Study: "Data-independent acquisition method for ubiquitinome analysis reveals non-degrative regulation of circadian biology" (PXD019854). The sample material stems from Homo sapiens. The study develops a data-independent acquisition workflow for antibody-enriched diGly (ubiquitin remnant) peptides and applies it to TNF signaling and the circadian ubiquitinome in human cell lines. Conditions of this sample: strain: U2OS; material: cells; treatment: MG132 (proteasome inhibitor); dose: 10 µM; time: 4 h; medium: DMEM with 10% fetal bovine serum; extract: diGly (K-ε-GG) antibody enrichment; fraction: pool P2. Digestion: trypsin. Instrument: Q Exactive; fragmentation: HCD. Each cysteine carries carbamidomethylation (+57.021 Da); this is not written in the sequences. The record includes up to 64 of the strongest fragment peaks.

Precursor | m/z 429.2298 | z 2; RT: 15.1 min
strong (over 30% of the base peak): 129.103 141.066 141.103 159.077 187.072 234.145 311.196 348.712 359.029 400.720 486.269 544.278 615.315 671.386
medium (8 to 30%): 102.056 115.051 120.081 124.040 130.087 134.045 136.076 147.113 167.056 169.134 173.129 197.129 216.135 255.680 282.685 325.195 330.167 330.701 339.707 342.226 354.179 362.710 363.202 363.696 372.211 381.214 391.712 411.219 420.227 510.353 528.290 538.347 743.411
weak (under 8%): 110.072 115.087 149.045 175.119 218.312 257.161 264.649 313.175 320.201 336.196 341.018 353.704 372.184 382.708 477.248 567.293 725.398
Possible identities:
#1 NKAYSFK (good, 85%)
#2 NKAYFSK (speculative, 10%)
Elemental formula: C40H60N10O11 | Matched intensity: 20% | Bond coverage: 5 of 6 | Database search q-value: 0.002 | Measured neutral mass: 856.445 Da | Specificity: one end was not made by the enzyme
Ions assigned (top candidate): 147.113 -> y1, 381.214 -> y3, 544.278 -> y4, 615.315 -> y5, 743.411 -> y6, 372.211 -> y6++, 477.248 -> b4, 129.103 -> y1-H2O, 130.087 -> y1-NH3, 363.202 -> y3-H2O, 725.398 -> y6-H2O, 363.696 -> y6-NH3++, 420.227 -> precursor-H2O++, 120.081 -> immonium F, 136.076 -> immonium Y